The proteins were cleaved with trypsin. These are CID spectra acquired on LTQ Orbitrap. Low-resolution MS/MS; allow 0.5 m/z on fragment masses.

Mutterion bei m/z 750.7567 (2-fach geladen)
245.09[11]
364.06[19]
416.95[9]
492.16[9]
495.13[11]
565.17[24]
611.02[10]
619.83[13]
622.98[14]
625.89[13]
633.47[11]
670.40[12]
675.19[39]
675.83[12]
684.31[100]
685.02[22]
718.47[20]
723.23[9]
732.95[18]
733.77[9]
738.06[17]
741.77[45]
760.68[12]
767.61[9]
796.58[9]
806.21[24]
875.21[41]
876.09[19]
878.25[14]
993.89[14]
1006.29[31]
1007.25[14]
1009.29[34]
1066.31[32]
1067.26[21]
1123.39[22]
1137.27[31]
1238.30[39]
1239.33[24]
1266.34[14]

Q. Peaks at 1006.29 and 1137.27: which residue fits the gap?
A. The gap is 130.98, which matches methionine (M), residue mass 131.04.

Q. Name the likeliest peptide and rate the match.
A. FSEMMDHMGGDED
Estimated confidence: high, 99%

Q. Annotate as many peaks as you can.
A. 684.31 = b12²⁺, 741.77 = p-H2O²⁺, 875.21 = y8, 1238.30 = b11, 1009.29 = b8, 1066.31 = b9, 1137.27 = y10, 1006.29 = y9, 1239.33 = b11 isotope, 1123.39 = b10, 1067.26 = b9 isotope, 364.06 = b3, 876.09 = y8 isotope, 622.98 = y6, 878.25 = b7, 1266.34 = y11, 1007.25 = y9 isotope, 619.83 = b11²⁺, 245.09 = y2-H2O, 495.13 = b4, 723.23 = b6-H2O, 492.16 = y5

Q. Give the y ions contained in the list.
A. y5, y6, y8, y9, y10 and y11.

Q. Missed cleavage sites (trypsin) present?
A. None were missed.